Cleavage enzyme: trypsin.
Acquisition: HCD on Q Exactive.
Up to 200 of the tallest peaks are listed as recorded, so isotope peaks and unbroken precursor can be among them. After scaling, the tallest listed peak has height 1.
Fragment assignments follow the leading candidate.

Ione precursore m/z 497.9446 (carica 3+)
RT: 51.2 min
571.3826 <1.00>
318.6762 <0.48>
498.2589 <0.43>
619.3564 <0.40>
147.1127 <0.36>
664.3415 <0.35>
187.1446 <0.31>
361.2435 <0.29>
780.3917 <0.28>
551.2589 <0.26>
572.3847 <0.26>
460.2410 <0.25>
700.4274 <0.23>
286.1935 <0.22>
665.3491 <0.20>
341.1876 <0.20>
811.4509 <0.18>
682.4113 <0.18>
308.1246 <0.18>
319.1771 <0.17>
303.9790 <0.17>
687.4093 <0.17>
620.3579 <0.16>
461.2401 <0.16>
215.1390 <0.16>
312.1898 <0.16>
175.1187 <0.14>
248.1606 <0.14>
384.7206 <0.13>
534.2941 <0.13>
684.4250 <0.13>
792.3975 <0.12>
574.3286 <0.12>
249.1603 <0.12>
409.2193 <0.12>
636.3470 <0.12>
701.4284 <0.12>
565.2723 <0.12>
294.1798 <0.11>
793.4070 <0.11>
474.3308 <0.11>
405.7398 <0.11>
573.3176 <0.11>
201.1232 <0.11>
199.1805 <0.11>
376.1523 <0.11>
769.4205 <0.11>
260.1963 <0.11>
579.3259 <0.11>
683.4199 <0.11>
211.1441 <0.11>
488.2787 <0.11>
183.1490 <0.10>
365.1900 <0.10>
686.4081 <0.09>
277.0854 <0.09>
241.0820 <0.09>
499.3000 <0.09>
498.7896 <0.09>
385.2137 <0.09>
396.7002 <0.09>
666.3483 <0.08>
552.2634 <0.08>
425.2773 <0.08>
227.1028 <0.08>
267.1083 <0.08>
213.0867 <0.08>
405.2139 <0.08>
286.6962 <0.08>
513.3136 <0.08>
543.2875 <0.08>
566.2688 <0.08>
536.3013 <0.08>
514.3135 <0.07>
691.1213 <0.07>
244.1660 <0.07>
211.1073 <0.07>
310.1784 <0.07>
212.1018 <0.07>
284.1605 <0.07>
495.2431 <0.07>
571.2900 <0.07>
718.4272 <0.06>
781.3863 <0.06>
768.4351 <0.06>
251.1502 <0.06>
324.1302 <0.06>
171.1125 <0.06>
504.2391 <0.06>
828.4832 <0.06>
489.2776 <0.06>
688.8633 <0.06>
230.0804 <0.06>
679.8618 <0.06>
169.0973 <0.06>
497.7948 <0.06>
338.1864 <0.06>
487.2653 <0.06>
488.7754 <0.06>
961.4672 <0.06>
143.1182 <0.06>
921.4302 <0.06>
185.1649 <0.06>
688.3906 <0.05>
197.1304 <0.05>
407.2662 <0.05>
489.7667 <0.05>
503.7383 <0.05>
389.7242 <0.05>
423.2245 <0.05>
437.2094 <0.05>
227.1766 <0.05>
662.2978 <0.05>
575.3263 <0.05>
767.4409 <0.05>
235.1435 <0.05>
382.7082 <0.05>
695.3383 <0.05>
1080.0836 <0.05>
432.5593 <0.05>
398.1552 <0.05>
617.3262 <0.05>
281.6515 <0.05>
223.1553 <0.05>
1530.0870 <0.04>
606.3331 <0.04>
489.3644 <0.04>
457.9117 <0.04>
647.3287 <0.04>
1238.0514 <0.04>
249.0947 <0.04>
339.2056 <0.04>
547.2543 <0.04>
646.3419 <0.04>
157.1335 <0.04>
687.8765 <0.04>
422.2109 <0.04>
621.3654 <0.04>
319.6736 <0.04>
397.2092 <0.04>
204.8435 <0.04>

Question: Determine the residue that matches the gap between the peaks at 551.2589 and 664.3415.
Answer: Observed difference: 113.0826. Matching residue: leucine or isoleucine (L/I). Residue mass: 113.0841.

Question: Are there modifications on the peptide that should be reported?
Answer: No.

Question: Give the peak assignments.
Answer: 147.1127 y1 +K, 260.1963 y2 +L, 361.2435 y3 +T, 474.3308 y4 +L, 571.3826 y5 +P, 286.1935 y5 2+, 700.4274 y6 +E, 828.4832 y7 +Q, 365.1900 b3 +VQH, 551.2589 b5 +EG, 664.3415 b6 +L, 792.3975 b7 +Q, 396.7002 b7 2+, 921.4302 b8 +E, 682.4113 y6-H2O, 811.4509 y7-NH3, 405.7398 y7-H2O 2+, 687.8765 y12-H2O 2+, 211.1073 b2-NH3, 636.3470 a6, 294.1798 int. PLT-H2O, 312.1898 int. PLT, 324.1302 int. HEG, 425.2773 int. PLTL, 286.6962 y5 2+ M+1, 552.2634 b5 M+1, 572.3847 y5 M+1, 665.3491 b6 M+1, 666.3483 b6 M+2, 683.4199 y6-H2O M+1, 701.4284 y6 M+1, 793.4070 b7 M+1

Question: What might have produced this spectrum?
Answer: VQHEGLQEPLTLK
Reliability: 0.99
Probably mixed in: SGYLLPDTK, charge 2, m/z 497.27; its peaks: 248.1606 y2, 308.1246 b3, 460.2410 y4, 534.2941 b5, 686.4081 y6